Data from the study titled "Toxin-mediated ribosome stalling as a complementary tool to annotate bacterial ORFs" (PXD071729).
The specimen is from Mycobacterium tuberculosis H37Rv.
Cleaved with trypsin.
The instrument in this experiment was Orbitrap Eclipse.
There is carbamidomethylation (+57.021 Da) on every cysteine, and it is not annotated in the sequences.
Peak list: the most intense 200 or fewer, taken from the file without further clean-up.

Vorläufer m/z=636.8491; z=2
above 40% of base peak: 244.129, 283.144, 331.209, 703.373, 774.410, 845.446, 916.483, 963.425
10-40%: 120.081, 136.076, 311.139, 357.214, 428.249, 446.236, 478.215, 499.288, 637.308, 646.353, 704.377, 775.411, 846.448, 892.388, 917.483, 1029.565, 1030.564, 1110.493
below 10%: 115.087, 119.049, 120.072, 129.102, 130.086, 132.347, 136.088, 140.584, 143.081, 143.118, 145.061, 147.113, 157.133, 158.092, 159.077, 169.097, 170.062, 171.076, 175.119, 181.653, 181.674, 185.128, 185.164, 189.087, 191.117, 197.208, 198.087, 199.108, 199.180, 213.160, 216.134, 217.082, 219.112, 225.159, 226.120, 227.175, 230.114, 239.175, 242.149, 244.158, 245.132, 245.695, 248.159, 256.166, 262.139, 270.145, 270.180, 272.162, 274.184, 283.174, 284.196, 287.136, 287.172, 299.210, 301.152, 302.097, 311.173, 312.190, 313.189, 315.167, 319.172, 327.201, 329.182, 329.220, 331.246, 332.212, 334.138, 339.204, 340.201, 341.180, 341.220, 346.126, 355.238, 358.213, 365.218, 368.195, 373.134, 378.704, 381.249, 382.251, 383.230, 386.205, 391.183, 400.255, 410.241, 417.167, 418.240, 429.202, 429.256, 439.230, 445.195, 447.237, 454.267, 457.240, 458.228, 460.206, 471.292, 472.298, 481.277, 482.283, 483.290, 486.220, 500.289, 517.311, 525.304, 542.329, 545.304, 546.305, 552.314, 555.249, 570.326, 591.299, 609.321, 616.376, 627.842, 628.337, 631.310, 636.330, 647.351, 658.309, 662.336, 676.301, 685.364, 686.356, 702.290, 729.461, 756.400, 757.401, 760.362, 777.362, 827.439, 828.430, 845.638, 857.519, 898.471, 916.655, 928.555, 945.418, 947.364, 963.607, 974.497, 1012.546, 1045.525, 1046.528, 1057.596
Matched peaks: [(845.446, "y9"), (916.483, "y10"), (703.373, "y7"), (774.410, "y8"), (331.209, "y3"), (244.129, "b3"), (846.448, "y9 iso1"), (917.483, "y10 iso1"), (1029.565, "y11"), (446.236, "y4"), (775.411, "y8 iso1"), (704.377, "y7 iso1"), (428.249, "b5"), (357.214, "b4"), (646.353, "y6"), (1030.564, "y11 iso1"), (499.288, "b6"), (545.304, "y5"), (410.241, "b5-H2O"), (481.277, "b6-H2O"), (400.255, "a5"), (175.119, "y1"), (185.128, "int(LA)"), (471.292, "a6"), (256.166, "int(LAA)"), (332.212, "y3 iso1"), (216.134, "a3"), (570.326, "b7"), (157.133, "int(LA-CO)"), (756.400, "y8-H2O"), (185.164, "int(VL-CO)"), (339.204, "b4-H2O"), (329.182, "int(AGTV)"), (685.364, "y7-H2O"), (245.132, "b3 iso1"), (827.439, "y9-H2O"), (628.337, "prec-NH3^2+"), (542.329, "a7"), (329.220, "a4"), (898.471, "y10-H2O"), (270.180, "int(GVL)"), (213.160, "int(VL)"), (552.314, "b7-H2O"), (447.237, "y4 iso1"), (429.256, "b5 iso1"), (627.842, "prec-H2O^2+"), (226.120, "b3-H2O"), (500.289, "b6 iso1"), (647.351, "y6 iso1"), (341.220, "int(GVLA)"), (482.283, "b6-H2O iso1"), (757.401, "y8-H2O iso1"), (546.305, "y5 iso1"), (378.704, "y8-H2O^2+"), (145.061, "b2"), (158.092, "y1-NH3"), (327.201, "int(LAAA)"), (472.298, "a6 iso1"), (284.196, "int(VLA)"), (143.081, "int(AA)"), (159.077, "int(GT)"), (1012.546, "y11-NH3"), (274.184, "y2"), (301.152, "int(AAGT)"), (230.114, "int(AGT)"), (115.087, "int(AA-CO)")]
Putative peptide: SGVLAAAGTVN(deam)GVR [0.99]
Elemental formula: C53H93N17O19
Monoisotopic mass: 1271.6834 Da
Precursor mass error: +0.2 ppm
Matched intensity: 60%
Bonds covered: 12 of 13
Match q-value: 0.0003
Protein match: Biotin-dependent acetyl-/propionyl-coenzyme A carboxylase beta6 subunit (accD6, P9WQH5)
Species: Mycobacterium tuberculosis
Observed mass: 1271.684 Da
Order not shown by the fragments: S1-G2